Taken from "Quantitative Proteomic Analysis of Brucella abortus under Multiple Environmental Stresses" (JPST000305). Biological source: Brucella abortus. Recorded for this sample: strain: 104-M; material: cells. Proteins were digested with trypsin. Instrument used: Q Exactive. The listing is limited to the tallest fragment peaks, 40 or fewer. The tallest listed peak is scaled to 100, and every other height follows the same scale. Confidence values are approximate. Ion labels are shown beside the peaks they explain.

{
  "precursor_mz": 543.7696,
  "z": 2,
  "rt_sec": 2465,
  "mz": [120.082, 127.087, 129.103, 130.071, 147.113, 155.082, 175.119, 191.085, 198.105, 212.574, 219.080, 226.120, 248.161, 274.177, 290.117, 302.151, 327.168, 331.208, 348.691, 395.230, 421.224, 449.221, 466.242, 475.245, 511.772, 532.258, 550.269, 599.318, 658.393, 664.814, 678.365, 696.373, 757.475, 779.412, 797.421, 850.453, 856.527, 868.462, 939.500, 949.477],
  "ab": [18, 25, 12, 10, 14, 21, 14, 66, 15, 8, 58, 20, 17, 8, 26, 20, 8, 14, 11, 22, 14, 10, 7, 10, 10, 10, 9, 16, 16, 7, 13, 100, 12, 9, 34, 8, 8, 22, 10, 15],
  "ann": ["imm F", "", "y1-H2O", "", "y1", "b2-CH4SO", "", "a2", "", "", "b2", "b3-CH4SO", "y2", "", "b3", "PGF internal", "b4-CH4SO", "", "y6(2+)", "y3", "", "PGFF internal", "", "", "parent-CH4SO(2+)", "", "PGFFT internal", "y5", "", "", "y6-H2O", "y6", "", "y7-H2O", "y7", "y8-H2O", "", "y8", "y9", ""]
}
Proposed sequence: M(+15.99)AATPGFFTK, 99%
Modified residues: oxidation on M1 | Monoisotopic mass: 1085.5216 Da | Backbone bonds with an ion: 8 of 9 | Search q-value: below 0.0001 | Protein match: Adenosylhomocysteinase (ahcY, Q57AG3) | Protein's organism: Brucella abortus | Residues the ladder does not order: G6-F7